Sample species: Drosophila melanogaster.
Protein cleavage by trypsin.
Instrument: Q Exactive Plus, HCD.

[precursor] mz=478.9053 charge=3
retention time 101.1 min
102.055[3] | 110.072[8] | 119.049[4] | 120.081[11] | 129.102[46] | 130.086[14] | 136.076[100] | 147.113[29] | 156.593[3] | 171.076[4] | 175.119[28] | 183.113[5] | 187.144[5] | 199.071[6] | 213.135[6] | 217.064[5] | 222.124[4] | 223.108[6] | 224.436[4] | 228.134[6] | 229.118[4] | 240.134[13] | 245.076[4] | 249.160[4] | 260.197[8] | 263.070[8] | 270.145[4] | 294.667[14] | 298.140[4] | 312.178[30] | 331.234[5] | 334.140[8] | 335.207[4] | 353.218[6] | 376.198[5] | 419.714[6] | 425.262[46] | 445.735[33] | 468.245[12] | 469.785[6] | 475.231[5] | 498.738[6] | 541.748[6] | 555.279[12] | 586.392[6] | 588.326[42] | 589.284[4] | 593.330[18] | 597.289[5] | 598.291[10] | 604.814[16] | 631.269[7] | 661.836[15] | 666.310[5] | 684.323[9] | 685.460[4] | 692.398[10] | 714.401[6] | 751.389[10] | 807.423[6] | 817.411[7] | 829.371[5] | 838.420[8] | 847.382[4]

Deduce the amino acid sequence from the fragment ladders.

With m/z 478.9053 and charge 3+, the precursor has a neutral mass of 1433.694 Da.

y ions: C-terminus first, starting mass water plus a proton (19.018):
y1 175.119: +156.101 = R
y2 312.178: +137.059 = H
y3 425.262: +113.084 = L/I
y4 588.326: +163.064 = Y
y5 751.389: +163.063 = Y
y6 838.420: +87.031 = S
Subtract the last y ion from the whole peptide (MH+): 596.28 = a gap, left open

The b series goes from the N-terminus, and its starting value is a proton (1.007):
b? 240.134: +239.127 = a gap, left open
b? 353.218: +113.084 = L/I
b? 468.245: +115.027 = D
b? 597.289: +129.044 = E
b? 684.323: +87.034 = S
b? 847.382: +163.059 = Y

So far the sequence reads [gap 239.127]LDESYYLHR, with masses in place of the unread parts. Each L may be isoleucine.

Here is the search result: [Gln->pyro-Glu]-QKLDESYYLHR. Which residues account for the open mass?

[Gln->pyro-Glu]-QK accounts for the 239.127 gap (calc. 239.127).
Its calculated mass is 1433.694 Da, and the precursor gives 1433.694.

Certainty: very strong
Identified fragments:
102.055: immonium E
110.072: immonium H
136.076: immonium Y
156.593: y2(2+)
175.119: y1
213.135: y3(2+)
222.124: b2-H2O
223.108: b2-NH3
229.118: internal-LD
240.134: b2
245.076: internal-DE
294.667: y4(2+)
312.178: y2
335.207: b3-H2O
353.218: b3
376.198: y5(2+)
419.714: y6(2+)
425.262: y3
468.245: b4
475.231: y7-H2O(2+)
541.748: y8(2+)
588.326: y4
589.284: y9-H2O(2+)
597.289: b5
598.291: y9(2+)
666.310: b6-H2O
684.323: b6
751.389: y5
829.371: b7-H2O
838.420: y6
847.382: b7
Looks chimeric with: M[Oxidation]DVDFAIK [z=2] - y1 147.113, y2 260.197, b2 263.070, y3 331.234, y5 593.330, y6 692.398, y7 807.423